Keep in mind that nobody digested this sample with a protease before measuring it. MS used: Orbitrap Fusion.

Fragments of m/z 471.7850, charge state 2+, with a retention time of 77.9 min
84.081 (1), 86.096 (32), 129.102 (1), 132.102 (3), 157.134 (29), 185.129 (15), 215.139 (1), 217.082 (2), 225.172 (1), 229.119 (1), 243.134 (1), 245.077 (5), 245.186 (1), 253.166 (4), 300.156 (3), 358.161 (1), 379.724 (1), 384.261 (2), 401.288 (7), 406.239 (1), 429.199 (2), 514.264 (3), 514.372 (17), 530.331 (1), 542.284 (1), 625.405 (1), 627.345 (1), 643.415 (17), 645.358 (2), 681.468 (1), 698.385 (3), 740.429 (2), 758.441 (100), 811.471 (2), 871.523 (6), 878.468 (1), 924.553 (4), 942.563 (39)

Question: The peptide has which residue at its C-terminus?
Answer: Residue: leucine or isoleucine (L/I).

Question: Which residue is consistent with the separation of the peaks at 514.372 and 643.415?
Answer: The two peaks differ by 129.043; this matches glutamate (E), residue mass 129.043.

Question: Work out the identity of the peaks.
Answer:
132.102	y1 +L
245.186	y2 +L
401.288	y3 +R
514.372	y4 +I
643.415	y5 +E
758.441	y6 +D
379.724	y6^2
871.523	y7 +L
185.129	b2 +AL
300.156	b3 +D
429.199	b4 +E
542.284	b5 +I
698.385	b6 +R
811.471	b7 +L
406.239	b7^2
384.261	y3-17
625.405	y5-18
740.429	y6-18
157.134	a2
942.563	precursor
215.139	internal-EI-28
217.082	internal-DE-28
229.119	internal-LD
243.134	internal-EI
245.077	internal-DE
358.161	internal-LDE
514.264	internal-DEIR
86.096	L/I immonium

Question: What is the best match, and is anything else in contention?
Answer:
* ALDEIRLL - 0.99

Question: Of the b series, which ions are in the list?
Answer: b2, b3, b4, b5, b6 and b7.

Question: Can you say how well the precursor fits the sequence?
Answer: Calculation gives m/z 471.7846, hence an error of +0.9 ppm.

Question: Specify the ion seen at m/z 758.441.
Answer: The identity of the m/z 758.441 peak is y6: the last 6 residues (DEIRLL), charge 1+.